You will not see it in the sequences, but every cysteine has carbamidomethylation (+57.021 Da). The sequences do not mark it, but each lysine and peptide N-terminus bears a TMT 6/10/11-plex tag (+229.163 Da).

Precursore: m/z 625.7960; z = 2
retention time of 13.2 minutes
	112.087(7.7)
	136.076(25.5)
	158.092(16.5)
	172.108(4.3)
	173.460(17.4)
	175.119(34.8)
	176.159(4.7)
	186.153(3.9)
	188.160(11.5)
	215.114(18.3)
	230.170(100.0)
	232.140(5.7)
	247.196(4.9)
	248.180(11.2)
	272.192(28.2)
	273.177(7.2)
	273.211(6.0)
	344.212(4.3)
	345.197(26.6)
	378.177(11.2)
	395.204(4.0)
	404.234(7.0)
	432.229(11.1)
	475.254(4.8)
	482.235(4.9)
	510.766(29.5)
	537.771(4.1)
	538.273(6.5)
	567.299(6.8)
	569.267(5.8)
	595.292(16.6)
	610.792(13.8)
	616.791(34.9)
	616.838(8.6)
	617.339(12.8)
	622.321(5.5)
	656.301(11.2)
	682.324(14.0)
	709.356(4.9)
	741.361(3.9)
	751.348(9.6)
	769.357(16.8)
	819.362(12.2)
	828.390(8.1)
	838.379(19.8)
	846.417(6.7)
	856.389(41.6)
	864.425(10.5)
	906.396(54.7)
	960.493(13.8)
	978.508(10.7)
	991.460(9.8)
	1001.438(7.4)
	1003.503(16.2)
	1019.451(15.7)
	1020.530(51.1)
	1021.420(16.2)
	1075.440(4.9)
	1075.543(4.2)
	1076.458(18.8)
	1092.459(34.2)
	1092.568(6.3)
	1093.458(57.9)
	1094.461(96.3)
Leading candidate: DSYSSSYGR
How sure: 0.99
Runners-up: none found
Molecular formula: C50[13C]4H80N13[15N]O20
Precursor mass error: -0.3 ppm
Cleavages seen: 8 of 8
Protein's organism: Homo sapiens
Neutral mass: 1249.577 Da
Residues whose order the peaks leave open: none
Matched peaks: 230.170 is intact tag | 906.396 is y8 | 856.389 is b6 | 616.791 is precursor-H2O++ | 175.119 is y1 | 345.197 is b1 | 136.076 is immonium Y | 838.379 is b6-H2O | 215.114 is y2-NH3 | 769.357 is b5 | 595.292 is b3 | 158.092 is y1-NH3 | 1019.451 is b7 | 682.324 is b4 | 819.362 is y7 | 656.301 is y6 | 378.177 is y3-NH3 | 432.229 is b2 | 991.460 is a7 | 751.348 is b5-H2O | 828.390 is a6 | 112.087 is immonium R-NH3 | 1001.438 is b7-H2O | 404.234 is a2 | 567.299 is a3 | 569.267 is y5 | 232.140 is y2 | 482.235 is y4 | 395.204 is y3 | 741.361 is a5

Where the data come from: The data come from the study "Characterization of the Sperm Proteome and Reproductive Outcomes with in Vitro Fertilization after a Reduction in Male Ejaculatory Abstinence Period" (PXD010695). The sample material stems from Homo sapiens. Recorded for this sample: material: sperm from semen; clinical group: normal. Cleavage enzyme: trypsin. Instrument: Orbitrap Fusion; fragmentation: HCD.